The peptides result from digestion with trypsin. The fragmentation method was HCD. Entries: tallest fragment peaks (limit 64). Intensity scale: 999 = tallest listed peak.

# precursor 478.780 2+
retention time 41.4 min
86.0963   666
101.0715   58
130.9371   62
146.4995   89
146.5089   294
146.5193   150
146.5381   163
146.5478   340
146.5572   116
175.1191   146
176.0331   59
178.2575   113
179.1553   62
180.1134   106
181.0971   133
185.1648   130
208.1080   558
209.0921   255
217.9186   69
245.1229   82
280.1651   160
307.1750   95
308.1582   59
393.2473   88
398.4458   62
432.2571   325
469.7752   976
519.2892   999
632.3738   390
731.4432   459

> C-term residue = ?
Arginine (R).

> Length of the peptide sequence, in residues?
9 residues in total.

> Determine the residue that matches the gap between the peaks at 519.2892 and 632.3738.
The residue mass of leucine or isoleucine (L/I) is 113.0841, which matches the gap of 113.0846.

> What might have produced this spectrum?
QPVLSGLSR - almost certain, 99%

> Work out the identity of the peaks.
86.0963 imm(L/I)
101.0715 a1
175.1191 y1
208.1080 b2-H2O
209.0921 b2-NH3
245.1229 y2-NH3
307.1750 b3-H2O
308.1582 b3-NH3
432.2571 y4
469.7752 p-H2O++
519.2892 y5
632.3738 y6
731.4432 y7

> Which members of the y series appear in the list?
y1, y4, y5, y6 and y7.

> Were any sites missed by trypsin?
No, none.